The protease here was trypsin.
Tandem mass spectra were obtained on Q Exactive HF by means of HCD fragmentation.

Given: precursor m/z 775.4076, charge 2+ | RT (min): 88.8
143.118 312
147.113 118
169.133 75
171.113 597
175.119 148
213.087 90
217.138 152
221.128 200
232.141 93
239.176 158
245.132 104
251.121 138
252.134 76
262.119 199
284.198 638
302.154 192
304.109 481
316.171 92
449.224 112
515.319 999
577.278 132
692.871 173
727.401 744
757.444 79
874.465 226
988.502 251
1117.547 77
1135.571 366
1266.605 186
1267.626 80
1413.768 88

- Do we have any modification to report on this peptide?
  No.

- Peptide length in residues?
  Residues: 14.

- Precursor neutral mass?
  1548.801 Da, where the mass equals 2 times (m/z − 1.00728).

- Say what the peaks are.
  y(1) 147.113
y(5) 515.319
y(7) 727.401
y(8) 874.465
y(9) 988.502
y(10) 1135.571
y(11) 1266.605
b(2) 171.113
b(3) 284.198
a(2) 143.118
int PD 213.087
int IM-CO 217.138
int IM 245.132
int FN 262.119
int AIM 316.171

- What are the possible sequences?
  1. VAIMFNFPDPATVK (confidence 0.99)

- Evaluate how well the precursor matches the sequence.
  The computed m/z is 775.4078; the error is therefore -0.3 ppm.